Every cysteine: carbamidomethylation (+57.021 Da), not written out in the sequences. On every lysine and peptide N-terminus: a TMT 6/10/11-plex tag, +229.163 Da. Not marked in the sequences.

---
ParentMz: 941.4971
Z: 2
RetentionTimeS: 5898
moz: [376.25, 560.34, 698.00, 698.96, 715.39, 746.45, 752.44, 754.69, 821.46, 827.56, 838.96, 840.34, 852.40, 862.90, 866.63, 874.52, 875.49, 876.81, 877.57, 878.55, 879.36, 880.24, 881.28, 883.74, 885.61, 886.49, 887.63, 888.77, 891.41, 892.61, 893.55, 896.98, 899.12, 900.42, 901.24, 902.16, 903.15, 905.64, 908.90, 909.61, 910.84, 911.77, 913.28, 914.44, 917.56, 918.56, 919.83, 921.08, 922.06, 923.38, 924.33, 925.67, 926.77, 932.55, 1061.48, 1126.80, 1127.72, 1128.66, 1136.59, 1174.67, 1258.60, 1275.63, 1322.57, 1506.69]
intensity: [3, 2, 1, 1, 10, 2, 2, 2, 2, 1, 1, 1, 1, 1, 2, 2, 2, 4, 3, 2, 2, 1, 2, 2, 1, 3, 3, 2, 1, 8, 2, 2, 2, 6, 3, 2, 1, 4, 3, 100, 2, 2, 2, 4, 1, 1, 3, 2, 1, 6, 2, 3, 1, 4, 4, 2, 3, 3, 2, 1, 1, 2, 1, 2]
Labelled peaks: 376.25 y1, 746.45 y5, 1061.48 y8, 914.44 y7-H2O
Best candidate: M[+15.9949]ETTIEGEGEALK
Posterior probability: 90%
Other candidates: none found
Mass error: -0.6 ppm
Bond coverage: 3 of 12
Measured neutral mass: 1880.980 Da

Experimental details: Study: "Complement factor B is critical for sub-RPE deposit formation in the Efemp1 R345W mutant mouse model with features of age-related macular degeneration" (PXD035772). Species: Mus musculus. enzyme=trypsin. Instrument: Orbitrap Fusion Lumos (fragmentation by CID). Fragment masses are of low resolution, good to about 0.5 m/z.